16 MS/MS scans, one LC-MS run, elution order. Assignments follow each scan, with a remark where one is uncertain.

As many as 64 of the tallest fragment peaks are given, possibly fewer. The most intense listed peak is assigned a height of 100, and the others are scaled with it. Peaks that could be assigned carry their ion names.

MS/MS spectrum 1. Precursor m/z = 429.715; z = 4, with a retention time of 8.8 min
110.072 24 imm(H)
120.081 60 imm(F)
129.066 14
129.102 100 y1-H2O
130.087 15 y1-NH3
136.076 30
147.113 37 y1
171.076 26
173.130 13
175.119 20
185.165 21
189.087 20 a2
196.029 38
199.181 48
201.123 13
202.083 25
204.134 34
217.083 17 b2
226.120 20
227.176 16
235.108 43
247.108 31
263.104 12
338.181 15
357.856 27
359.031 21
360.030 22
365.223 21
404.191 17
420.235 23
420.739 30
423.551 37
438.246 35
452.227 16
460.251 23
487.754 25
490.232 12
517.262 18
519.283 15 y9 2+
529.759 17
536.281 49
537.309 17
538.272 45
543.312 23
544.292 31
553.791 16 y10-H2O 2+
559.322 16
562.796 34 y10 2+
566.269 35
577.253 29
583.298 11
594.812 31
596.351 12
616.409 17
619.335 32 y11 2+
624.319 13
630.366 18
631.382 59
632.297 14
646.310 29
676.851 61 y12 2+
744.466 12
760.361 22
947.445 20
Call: TDFDLSSHEKHSGKK
Est. probability: 90%
Close rivals: none close

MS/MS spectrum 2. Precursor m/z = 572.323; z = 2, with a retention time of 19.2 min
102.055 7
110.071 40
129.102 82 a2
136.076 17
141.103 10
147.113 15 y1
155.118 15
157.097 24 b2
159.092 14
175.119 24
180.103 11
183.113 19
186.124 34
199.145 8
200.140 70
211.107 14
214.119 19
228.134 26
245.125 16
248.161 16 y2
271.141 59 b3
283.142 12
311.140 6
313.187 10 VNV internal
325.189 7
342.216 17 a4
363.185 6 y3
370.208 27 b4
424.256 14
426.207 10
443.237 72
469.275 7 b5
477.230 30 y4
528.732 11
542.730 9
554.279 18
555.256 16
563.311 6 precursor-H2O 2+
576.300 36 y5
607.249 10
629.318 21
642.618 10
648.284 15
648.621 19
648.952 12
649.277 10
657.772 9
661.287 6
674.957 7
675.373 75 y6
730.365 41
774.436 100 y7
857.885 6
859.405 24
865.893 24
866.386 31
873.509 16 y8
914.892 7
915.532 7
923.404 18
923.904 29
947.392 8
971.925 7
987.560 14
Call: GVNVVVVNDTK
Est. probability: 99%
Close rivals: none close
Looks chimeric with: NLNPDGNDREYHETWPNGR, charge 4, m/z 571.76; its peaks: 175.119 y1 | 228.134 b2 | 443.237 y4 | 629.318 y5 | 730.365 y6 | 859.405 y7

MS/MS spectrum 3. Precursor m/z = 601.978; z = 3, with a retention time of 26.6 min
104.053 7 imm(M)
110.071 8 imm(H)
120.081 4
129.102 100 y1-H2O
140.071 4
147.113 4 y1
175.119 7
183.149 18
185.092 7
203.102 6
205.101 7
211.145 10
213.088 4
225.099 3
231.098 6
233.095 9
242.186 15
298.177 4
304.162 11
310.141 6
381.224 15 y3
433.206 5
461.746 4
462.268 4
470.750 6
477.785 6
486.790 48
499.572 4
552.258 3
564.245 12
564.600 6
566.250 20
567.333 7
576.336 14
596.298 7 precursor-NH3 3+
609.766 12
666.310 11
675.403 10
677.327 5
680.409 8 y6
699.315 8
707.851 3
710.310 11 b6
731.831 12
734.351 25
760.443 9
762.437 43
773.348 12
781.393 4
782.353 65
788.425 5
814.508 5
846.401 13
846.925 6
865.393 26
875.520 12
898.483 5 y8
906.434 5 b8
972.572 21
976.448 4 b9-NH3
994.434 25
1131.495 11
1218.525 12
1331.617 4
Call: SDQEHLPVSMLSVPHK
Est. probability: 90%
Close rivals: none close
Looks chimeric with: LKTMLSHEMGLMEER, charge 3, m/z 602.30; its peaks: 175.119 y1 | 242.186 b2 | 304.162 y2 | 433.206 y3 | 564.245 y4 | 677.327 y5 | 734.351 y6 | 865.393 y7 | 994.434 y8 | 1131.495 y9 | 1218.525 y10 | 1331.617 y11

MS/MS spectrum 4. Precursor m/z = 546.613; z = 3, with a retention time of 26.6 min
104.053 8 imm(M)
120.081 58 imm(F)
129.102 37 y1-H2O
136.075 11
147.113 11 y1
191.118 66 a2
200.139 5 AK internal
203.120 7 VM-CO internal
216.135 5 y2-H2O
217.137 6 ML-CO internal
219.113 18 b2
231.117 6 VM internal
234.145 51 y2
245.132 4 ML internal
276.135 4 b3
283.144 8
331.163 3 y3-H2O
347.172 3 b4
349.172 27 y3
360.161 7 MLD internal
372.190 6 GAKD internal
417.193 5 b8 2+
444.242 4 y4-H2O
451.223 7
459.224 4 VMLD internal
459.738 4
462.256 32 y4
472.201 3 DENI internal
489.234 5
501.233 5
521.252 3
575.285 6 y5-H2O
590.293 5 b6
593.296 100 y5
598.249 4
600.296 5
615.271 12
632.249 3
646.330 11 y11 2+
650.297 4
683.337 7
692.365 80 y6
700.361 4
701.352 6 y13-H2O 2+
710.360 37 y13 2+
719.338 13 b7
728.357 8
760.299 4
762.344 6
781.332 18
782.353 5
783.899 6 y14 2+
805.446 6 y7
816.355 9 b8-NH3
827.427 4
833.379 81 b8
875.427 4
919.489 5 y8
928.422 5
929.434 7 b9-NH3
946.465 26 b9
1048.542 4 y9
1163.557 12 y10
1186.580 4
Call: AFGAKDENIVMLDSK
Est. probability: 99%
Close rivals: none close

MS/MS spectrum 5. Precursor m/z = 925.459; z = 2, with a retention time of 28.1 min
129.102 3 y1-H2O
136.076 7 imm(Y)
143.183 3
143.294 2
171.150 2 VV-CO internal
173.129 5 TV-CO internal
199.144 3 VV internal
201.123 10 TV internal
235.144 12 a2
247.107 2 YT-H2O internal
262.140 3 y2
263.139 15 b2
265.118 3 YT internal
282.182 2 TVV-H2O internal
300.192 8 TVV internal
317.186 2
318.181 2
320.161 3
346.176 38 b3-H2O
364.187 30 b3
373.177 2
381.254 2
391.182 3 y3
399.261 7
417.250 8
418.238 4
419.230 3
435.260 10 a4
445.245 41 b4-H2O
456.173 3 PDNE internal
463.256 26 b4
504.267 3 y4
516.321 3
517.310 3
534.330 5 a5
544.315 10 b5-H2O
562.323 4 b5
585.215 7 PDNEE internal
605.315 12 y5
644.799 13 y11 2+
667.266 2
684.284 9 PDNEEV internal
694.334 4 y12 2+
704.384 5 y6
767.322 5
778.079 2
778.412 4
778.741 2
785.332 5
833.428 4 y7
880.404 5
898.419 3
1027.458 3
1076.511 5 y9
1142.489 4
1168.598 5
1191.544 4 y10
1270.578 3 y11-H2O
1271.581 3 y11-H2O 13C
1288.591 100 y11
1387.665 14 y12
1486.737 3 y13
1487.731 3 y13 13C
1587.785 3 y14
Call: VYTVVPDNEEVTIEDK
Est. probability: 99%
Close rivals: none close

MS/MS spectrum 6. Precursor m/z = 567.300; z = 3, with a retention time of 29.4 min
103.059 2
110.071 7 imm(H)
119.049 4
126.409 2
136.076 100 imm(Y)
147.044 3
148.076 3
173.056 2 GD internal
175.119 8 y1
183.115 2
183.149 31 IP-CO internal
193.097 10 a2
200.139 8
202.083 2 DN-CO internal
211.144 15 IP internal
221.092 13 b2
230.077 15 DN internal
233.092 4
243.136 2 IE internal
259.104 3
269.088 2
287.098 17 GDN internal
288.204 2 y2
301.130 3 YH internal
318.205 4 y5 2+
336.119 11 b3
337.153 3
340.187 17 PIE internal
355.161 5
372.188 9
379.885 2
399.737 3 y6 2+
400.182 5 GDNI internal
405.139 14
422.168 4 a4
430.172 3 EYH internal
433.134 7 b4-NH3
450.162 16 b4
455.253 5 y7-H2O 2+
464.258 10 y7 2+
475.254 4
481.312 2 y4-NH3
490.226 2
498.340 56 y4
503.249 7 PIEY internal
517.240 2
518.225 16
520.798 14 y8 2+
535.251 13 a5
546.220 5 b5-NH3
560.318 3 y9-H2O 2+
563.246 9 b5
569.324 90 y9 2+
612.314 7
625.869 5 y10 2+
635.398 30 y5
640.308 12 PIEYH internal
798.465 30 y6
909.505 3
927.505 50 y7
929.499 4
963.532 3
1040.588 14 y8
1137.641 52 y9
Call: YGDNIPIEYHPIIR
Est. probability: 99%
Close rivals: none close

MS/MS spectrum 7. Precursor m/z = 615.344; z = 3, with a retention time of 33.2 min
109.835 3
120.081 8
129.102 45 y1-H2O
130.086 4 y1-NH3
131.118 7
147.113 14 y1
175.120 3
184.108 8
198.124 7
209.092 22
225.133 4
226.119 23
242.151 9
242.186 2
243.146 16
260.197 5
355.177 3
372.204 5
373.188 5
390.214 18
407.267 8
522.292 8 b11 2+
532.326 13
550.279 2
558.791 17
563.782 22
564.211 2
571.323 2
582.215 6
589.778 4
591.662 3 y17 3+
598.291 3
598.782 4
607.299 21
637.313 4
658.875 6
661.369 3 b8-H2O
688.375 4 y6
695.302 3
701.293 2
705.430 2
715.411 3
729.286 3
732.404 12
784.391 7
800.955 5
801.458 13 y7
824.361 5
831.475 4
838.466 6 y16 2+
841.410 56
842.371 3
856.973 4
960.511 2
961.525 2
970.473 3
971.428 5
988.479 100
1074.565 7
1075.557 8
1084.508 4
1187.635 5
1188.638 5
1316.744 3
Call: APSGGPLVQHVLPAMLEK
Est. probability: 60%
Close rivals: anything else [40%]
Looks chimeric with: NKFGFDDFLK, charge 2, m/z 615.81; its peaks: 243.146 b2 | 260.197 y2 | 390.214 b3 | 407.267 y3 | 784.391 y6 | 824.361 b7 | 841.410 y7 | 971.428 b8 | 988.479 y8

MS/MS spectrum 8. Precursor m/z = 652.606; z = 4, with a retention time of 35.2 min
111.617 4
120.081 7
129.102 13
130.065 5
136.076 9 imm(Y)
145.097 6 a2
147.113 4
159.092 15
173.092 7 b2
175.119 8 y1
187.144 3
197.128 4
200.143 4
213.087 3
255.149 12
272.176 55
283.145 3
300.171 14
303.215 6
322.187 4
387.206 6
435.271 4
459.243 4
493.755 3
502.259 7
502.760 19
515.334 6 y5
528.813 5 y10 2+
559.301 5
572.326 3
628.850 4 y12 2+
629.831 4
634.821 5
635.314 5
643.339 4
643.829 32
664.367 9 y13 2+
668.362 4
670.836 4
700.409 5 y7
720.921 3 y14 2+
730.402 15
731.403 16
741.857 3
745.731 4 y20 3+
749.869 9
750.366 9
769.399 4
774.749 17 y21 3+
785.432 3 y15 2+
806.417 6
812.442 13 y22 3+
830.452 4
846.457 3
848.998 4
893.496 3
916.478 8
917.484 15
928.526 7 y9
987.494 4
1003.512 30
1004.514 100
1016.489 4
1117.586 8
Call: ATLSC[+71.0371]YISKELAAEKDLNAGAIVR
Est. probability: 90%
Close rivals: none close

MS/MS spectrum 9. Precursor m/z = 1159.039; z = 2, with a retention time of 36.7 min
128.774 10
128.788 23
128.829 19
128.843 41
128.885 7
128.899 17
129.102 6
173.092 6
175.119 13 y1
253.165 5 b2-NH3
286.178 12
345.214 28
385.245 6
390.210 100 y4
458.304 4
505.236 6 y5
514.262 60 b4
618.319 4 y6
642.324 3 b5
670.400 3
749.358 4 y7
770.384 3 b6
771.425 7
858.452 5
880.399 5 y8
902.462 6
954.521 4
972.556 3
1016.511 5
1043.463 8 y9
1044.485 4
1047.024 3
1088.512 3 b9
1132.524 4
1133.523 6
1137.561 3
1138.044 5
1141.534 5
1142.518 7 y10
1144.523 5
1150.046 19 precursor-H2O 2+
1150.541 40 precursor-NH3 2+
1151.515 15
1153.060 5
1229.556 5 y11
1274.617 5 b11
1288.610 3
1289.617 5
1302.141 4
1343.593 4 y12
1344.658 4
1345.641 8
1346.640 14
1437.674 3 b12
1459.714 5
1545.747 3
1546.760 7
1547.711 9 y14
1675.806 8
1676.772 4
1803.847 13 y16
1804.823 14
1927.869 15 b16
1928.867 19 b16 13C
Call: IREDQQGFNSVYMMLDSGAR
Est. probability: 99%
Close rivals: none close

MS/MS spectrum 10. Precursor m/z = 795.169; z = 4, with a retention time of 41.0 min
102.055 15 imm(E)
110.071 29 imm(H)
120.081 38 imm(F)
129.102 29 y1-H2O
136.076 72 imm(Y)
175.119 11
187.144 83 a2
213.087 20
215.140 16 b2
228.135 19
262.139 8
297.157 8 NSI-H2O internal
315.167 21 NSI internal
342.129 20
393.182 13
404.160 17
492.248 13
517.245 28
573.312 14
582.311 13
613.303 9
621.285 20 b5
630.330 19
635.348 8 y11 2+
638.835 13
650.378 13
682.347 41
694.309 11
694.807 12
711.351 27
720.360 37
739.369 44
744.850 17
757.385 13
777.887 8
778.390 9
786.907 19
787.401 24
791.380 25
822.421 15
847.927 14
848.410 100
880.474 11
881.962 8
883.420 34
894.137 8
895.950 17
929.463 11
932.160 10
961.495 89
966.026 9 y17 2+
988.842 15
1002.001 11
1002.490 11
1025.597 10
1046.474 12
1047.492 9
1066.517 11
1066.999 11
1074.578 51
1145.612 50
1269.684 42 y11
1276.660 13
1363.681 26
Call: TINEYNVYHIPNSIHIPLAELDFHLSK
Est. probability: 60%
Close rivals: anything else [40%]
Looks chimeric with: ALNKDEKLIWDTSEFPDEYYVEVMDK, charge 4, m/z 795.13; its peaks: 262.139 y2 | 393.182 y3 | 492.248 y4 | 720.360 y6 | 883.420 y7 | 1025.597 b9

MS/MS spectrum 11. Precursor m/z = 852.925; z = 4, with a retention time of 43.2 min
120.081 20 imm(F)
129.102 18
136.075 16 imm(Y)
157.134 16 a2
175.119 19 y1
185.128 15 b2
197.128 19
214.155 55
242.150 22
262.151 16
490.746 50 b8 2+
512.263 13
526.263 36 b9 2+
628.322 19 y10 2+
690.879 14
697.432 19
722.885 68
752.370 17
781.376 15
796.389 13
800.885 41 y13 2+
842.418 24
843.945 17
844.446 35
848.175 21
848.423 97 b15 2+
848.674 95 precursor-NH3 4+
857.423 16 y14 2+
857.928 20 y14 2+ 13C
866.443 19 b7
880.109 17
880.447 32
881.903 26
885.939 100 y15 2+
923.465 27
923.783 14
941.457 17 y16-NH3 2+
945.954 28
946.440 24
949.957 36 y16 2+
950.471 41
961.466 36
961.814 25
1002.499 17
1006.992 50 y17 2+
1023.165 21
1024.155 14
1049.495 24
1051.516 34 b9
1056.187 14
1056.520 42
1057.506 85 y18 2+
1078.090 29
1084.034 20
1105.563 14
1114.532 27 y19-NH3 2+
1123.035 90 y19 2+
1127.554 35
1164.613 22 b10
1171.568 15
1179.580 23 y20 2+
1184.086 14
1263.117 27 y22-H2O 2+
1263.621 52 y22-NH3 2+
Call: ALFKEYNNALMTNQGLTEDEARAITEYFR
Est. probability: 90%
Close rivals: none close

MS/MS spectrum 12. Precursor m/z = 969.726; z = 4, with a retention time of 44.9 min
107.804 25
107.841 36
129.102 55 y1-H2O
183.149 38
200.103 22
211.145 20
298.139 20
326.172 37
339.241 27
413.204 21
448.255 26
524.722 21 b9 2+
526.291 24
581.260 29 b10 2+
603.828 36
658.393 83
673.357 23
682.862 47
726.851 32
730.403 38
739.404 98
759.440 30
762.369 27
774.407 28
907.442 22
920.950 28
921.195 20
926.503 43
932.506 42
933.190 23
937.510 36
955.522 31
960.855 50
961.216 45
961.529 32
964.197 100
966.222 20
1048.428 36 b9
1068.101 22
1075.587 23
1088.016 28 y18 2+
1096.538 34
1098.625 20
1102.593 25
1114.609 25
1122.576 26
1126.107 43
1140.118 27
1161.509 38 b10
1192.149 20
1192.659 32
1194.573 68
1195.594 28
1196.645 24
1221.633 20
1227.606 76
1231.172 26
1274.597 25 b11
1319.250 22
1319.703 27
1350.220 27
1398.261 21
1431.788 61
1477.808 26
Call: AFDRDDVDNLLLSNLNFTYPSVNKEITDEEFNK
Est. probability: 60%
Close rivals: anything else [40%]

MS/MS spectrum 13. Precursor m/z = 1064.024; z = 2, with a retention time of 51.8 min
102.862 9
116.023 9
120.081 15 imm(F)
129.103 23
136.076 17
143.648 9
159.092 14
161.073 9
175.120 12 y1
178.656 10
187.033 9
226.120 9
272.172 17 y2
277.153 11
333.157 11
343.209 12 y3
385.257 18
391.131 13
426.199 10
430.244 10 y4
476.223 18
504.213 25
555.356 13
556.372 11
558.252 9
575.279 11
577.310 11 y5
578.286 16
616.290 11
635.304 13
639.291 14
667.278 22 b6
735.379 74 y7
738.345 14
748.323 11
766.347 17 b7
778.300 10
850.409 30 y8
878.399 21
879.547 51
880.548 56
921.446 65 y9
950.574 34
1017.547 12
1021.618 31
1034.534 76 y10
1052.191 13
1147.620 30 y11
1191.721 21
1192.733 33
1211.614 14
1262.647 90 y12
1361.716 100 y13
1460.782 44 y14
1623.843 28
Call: GM(ox)SDLFVVDIIADGTFSAPR
Est. probability: 99%
Close rivals: none close

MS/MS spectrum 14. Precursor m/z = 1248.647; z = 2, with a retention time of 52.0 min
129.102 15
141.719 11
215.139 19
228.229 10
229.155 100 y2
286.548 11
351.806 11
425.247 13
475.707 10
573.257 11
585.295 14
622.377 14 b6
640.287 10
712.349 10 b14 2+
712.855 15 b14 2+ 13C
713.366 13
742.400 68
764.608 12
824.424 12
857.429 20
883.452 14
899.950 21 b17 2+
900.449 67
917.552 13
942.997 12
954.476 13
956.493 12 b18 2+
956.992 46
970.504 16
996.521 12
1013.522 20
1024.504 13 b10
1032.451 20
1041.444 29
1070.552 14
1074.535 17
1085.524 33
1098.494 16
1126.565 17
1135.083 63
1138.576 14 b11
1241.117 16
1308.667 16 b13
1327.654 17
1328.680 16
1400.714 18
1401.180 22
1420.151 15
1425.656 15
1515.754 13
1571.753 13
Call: TGKVVHAMEANAVDFLDLLNEPL
Est. probability: 90%
Close rivals: none close

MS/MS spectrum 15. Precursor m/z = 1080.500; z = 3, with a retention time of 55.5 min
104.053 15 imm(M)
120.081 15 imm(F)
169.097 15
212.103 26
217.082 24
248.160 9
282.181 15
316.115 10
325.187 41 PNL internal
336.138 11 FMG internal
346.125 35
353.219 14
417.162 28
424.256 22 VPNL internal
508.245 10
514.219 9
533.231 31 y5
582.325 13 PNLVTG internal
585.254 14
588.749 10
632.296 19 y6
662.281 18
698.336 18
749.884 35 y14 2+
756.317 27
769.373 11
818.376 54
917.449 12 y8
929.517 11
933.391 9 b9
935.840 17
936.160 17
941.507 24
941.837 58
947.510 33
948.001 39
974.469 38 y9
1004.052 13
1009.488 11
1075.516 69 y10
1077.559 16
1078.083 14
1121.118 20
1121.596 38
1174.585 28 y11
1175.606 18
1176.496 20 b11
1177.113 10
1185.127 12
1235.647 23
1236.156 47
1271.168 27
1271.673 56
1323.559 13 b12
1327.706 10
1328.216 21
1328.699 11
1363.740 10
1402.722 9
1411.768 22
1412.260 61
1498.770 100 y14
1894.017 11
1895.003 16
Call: TGTTQNQSDGWFMGMVPNLVTGVWVGGEDR
Est. probability: 90%
Close rivals: none close
Looks chimeric with: TDEAPALATQSFLPIVQAFTKTTGIEMETK, charge 3, m/z 1080.23; its peaks: 217.082 b2 | 248.160 y2 | 346.125 b3 | 417.162 b4 | 508.245 y4 | 585.254 b6 | 698.336 b7 | 769.373 b8 | 1009.488 y9

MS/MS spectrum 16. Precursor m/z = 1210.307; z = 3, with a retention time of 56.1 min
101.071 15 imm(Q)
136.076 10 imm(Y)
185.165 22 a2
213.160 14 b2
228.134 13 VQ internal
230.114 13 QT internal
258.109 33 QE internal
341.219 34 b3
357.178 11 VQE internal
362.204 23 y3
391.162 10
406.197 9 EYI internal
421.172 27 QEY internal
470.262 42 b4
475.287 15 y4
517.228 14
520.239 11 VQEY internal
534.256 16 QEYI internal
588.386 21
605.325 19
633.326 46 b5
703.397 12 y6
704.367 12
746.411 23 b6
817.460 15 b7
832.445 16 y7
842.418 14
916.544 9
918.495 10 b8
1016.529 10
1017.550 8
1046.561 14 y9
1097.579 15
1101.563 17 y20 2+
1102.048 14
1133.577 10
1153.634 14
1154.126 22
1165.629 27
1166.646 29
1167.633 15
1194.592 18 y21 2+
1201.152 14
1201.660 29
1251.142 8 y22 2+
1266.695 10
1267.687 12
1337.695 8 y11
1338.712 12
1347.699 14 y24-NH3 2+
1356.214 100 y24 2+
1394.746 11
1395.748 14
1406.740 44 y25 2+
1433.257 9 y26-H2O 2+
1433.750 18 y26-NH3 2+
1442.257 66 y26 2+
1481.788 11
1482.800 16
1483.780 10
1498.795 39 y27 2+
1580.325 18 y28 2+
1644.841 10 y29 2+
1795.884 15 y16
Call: IVQEYIATPLLWGIHVGANSEYQTIEDLINTK
Est. probability: 99%
Close rivals: none close

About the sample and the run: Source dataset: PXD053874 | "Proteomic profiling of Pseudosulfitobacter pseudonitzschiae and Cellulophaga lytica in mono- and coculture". The study's record names Cellulophaga lytica and Pseudosulfitobacter pseudonitzschiae. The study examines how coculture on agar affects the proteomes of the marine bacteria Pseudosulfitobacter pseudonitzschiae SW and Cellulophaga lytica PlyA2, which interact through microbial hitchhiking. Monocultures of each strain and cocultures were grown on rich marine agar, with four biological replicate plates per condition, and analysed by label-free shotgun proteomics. Recorded for this sample: material: cells from agar colonies; medium: RMAR agar (1.2% agar). The digesting enzyme was trypsin. Peptides were fragmented with HCD and the spectra were recorded on Orbitrap Exploris 480.